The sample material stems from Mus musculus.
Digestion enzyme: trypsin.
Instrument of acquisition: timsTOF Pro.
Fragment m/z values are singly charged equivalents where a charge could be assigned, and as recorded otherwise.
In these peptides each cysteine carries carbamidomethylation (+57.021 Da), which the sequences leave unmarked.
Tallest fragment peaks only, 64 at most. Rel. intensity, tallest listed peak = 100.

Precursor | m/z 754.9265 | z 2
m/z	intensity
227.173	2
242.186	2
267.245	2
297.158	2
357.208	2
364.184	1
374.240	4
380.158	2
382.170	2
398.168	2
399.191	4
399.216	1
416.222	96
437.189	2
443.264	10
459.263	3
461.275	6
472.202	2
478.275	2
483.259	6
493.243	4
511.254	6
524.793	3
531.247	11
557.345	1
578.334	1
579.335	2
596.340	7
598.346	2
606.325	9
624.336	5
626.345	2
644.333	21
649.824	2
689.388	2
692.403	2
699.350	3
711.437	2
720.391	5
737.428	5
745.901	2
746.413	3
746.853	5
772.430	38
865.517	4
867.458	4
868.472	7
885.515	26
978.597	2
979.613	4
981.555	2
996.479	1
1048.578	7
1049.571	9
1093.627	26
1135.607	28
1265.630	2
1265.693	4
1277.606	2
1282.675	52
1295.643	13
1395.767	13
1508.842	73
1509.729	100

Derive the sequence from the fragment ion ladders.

Taking the precursor at m/z 754.9265 with its charge of 2+, we get a neutral mass of 1507.838 Da.

We read the y series from the C-terminus, starting from water plus a proton (19.018):
y? 416.222: +397.204 = unidentified residues
y? 531.247: +115.025 = D
y? 644.333: +113.086 = L/I
y? 772.430: +128.097 = K
y? 885.515: +113.085 = L/I
y? 1048.578: +163.063 = Y
y? 1135.607: +87.029 = S
y? 1282.675: +147.068 = F
y? 1395.767: +113.092 = L/I
Intact peptide (MH+) less the final y ion: 113.08 = L/I

b series read N-terminus first; origin at a proton (1.007):
b2 227.173: +226.166 = a gap consistent with L/I + L/I
b3 374.240: +147.067 = F
b4 461.275: +87.035 = S
b5 624.336: +163.061 = Y
b6 737.428: +113.092 = L/I
b7 865.517: +128.089 = K
b8 978.597: +113.080 = L/I
b9 1093.627: +115.030 = D
From the end of the b ladder to the whole peptide (MH+, less water): 397.21 = unidentified residues

Putting the steps together: LLFSYLKLD[397.204]. This is not a full sequence. Any L could be I.

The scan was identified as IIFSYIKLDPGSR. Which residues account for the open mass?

397.204: PGSR, 397.207 by calculation
The peptide's calculated mass is 1507.840 Da.

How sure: confident
Identified fragments: {"y4": 416.22, "p": 1508.84, "y11": 1282.68, "y7": 772.43, "y10": 1135.61, "y8": 885.52, "b9": 1093.63, "y6": 644.33, "y12": 1395.77, "y5": 531.25, "y8 2+": 443.26, "b5-H2O": 606.33, "a5": 596.34, "y8-NH3": 868.47, "y9": 1048.58, "b4": 461.28, "int IFSY": 511.25, "b6": 737.43, "b5": 624.34, "b3": 374.24, "y4-NH3": 399.19, "b7": 865.52, "y9 2+": 524.79, "p-NH3 2+": 746.41, "b2": 227.17, "int FSY-H2O": 380.16, "y11-NH3": 1265.63, "b8": 978.60, "y12-H2O 2+": 689.39, "int FSY": 398.17, "int IK": 242.19, "int SYI": 364.18}